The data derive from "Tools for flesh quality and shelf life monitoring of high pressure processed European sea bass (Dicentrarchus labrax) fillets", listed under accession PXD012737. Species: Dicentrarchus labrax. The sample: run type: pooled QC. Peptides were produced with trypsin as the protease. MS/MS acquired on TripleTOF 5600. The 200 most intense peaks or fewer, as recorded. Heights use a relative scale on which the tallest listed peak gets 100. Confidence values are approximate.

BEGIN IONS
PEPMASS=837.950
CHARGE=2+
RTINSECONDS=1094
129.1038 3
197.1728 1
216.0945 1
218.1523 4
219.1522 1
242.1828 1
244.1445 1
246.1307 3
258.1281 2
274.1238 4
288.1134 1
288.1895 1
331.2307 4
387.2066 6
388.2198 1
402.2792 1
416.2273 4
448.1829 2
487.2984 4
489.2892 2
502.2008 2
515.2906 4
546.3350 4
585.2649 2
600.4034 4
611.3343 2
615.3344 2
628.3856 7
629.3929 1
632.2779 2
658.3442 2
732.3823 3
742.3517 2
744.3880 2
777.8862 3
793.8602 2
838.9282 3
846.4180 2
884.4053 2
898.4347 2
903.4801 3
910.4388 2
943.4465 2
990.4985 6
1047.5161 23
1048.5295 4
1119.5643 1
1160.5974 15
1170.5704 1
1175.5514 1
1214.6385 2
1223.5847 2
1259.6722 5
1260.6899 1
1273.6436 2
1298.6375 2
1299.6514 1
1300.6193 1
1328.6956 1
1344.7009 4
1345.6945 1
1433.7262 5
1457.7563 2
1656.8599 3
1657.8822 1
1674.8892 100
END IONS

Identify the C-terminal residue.
Lysine [K].

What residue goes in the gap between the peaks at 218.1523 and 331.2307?
gap=113.0784; residue=leucine or isoleucine (L/I); residue mass=113.0841

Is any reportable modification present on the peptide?
Yes, list propionamide on C3.

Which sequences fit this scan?
KIC(+71.04)VIGSGNWGSAIAK
ID confidence: confident, 99%

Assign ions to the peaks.
218.1523 [y2 +AK] | 331.2307 [y3 +I] | 546.3350 [y6 +GSA] | 903.4801 [y9 +GNW] | 990.4985 [y10 +S] | 1047.5161 [y11 +G] | 1160.5974 [y12 +I] | 1259.6722 [y13 +V] | 1433.7262 [y14 +C(+71.04)] | 242.1828 [b2 +KI] | 416.2273 [b3 +C(+71.04)] | 515.2906 [b4 +V] | 628.3856 [b5 +I] | 1273.6436 [b12] | 1457.7563 [b14 +AI] | 129.1038 [y1-18] | 1674.8892 [parent] | 387.2066 [IC(+71.04)V internal] | 629.3929 [b5 isotope]

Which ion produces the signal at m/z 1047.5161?
The peak at m/z 1047.5161 is assigned to y11, which represents the last 11 residues (GSGNWGSAIAK), charge 1+.

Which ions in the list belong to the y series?
y2, y3, y6, y9, y10, y11, y12, y13 and y14.